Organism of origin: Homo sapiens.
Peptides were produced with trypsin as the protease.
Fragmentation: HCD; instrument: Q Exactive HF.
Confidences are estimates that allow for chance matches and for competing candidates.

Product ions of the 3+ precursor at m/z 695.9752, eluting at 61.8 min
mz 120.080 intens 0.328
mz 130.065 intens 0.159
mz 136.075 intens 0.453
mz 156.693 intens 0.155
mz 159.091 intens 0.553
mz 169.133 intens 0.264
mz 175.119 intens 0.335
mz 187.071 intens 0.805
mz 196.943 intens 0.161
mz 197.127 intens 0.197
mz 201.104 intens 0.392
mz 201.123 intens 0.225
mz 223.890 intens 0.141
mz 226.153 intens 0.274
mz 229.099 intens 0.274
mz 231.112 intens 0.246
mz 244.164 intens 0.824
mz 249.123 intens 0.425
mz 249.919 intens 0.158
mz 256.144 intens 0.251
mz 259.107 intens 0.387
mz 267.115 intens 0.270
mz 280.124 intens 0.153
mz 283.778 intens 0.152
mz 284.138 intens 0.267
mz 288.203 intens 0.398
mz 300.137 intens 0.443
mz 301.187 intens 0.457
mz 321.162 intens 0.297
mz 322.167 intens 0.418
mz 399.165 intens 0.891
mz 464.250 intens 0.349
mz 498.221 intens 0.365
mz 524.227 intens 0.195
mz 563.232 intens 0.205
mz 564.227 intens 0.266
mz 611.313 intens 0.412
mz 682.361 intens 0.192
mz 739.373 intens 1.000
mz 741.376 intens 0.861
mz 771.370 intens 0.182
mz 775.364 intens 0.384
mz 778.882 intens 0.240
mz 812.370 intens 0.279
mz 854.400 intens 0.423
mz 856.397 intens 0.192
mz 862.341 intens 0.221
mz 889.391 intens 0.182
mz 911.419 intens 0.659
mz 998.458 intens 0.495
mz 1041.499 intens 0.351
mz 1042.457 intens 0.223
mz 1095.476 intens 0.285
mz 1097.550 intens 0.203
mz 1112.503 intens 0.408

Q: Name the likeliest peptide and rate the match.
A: EFGEPWDLNSGDGAFYGPK
Probability: 99%

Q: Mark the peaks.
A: 120.08 (F immonium); 136.08 (Y immonium); 159.09 (W immonium); 187.07 (internal GE); 226.15 (y2-H2O); 244.16 (y2); 249.12 (a2); 256.14 (internal PW-CO); 259.11 (b2-H2O); 284.14 (internal PW); 301.19 (y3); 399.17 (internal PWD); 464.25 (y4); 611.31 (y5); 682.36 (y6); 739.37 (y7); 812.37 (y15²⁺); 854.40 (y8); 911.42 (y9); 998.46 (y10); 1095.48 (y11-NH3); 1112.50 (y11)